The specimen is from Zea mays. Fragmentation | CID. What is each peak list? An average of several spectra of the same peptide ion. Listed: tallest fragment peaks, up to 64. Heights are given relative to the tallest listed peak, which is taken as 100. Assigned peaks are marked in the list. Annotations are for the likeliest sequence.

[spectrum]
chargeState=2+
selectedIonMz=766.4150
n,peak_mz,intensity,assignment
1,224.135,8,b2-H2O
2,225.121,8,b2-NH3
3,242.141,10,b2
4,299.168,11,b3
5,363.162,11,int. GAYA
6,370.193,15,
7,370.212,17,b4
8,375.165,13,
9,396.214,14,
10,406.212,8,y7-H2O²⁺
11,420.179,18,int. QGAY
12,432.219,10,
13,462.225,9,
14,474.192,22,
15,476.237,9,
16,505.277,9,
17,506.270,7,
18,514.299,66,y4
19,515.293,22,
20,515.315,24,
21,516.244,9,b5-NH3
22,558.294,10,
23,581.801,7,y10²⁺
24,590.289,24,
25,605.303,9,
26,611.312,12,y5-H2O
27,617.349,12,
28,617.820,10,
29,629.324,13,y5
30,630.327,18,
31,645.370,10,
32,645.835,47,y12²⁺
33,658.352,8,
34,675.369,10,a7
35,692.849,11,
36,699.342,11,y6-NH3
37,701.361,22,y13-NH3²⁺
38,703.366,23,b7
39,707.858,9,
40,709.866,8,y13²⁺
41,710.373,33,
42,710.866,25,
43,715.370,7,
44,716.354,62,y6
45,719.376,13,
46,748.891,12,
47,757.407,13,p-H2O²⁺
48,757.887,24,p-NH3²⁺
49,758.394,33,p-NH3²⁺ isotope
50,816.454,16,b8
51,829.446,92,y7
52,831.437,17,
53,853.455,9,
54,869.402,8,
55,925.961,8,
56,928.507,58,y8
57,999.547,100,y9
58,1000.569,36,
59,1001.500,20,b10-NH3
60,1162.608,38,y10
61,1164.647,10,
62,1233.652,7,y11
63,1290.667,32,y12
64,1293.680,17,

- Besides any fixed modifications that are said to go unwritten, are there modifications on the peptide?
  No, nothing to report.

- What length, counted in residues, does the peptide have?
  Length: 14 residues.

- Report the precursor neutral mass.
  M = (m/z − 1.00728) × 2 = 1530.815 Da.

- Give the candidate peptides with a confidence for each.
  IQGAYAVLSDPNKR
Match confidence: 99%
Not ruled out: none